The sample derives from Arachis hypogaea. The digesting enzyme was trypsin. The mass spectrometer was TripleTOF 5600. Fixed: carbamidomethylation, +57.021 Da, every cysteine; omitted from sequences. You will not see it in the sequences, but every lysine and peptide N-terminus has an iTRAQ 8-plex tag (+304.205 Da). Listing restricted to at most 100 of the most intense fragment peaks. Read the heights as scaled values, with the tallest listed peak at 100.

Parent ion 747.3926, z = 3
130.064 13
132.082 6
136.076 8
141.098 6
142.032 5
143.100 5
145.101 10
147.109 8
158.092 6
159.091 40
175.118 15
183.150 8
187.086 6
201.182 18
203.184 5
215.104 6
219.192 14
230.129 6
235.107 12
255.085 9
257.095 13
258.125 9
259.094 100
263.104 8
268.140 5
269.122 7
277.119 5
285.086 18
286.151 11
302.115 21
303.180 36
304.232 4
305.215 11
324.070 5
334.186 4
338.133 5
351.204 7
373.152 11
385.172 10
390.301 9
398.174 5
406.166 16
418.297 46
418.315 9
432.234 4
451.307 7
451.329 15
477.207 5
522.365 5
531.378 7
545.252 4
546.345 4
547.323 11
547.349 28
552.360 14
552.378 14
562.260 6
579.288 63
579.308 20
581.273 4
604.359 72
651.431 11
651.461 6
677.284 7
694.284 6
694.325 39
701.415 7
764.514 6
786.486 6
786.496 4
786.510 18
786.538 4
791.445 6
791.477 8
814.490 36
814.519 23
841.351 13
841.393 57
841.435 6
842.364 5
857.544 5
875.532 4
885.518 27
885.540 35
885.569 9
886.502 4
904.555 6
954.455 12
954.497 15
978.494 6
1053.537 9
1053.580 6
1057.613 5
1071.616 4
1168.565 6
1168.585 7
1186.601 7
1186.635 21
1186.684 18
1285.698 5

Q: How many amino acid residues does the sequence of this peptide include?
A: 16 residues.

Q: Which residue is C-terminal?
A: That is arginine (R).

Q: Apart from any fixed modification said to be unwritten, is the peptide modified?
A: No, none.

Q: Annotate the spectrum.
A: Imm-Y at 136.076 | y1-NH3 at 158.092 | Imm-W at 159.091 | y1 at 175.118 | y2-NH3 at 286.151 | y2 at 303.180 | whole tag at 305.215 | int AWD at 373.152 | a1 at 390.301 | b1 at 418.297 | b2 at 547.349 | y4-NH3 at 562.260 | y4 at 579.288 | b3 at 604.359 | b4 at 701.415 | b7 at 1057.613

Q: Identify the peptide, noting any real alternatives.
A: LEGPVAWDVLYNFEQR
Reliability: very high
Runners-up: -

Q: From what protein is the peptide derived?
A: Phospholipase D alpha 1 (Ahy_B08g089413, A0A444XXV6), residues 413 to 428; the same sequence is also encoded elsewhere (other genes: 1).